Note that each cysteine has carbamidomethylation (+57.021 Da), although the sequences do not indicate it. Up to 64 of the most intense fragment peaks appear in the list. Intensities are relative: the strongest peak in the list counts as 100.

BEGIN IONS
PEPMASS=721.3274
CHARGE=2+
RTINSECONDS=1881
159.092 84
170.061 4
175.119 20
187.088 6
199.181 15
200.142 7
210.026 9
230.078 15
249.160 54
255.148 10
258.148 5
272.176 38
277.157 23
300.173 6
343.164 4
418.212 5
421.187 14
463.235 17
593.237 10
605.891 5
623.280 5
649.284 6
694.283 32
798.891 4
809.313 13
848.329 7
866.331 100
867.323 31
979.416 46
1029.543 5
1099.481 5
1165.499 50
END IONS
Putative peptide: YIWIGDTGDMDR
How sure: 99%
Next best: none found
Chemical formula: C63H92N16O21S; Theoretical neutral mass: 1440.6344 Da; Precursor error: +4.1 ppm; Bonds covered: 8 of 11; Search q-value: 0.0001; Measured neutral mass: 1440.640 Da
Explained peaks:
* 159.092 = Imm-W
* 175.119 = y1
* 249.160 = a2
* 272.176 = int. IW-28
* 277.157 = b2
* 300.173 = int. IW
* 421.187 = y3
* 463.235 = b3
* 593.237 = y5
* 694.283 = y6
* 809.313 = y7
* 848.329 = y8-18
* 866.331 = y8
* 979.416 = y9
* 1165.499 = y10

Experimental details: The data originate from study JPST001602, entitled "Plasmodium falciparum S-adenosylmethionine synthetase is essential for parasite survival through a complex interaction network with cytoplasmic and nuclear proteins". Sample conditions: organism: Plasmodium falciparum; strain: NF54; extract: streptavidin pull-down of biotinylated proteins; method: nanoLC-MS/MS Orbitrap Exploris 480 DDA positive mode. Cleaved with trypsin. Fragmented by HCD.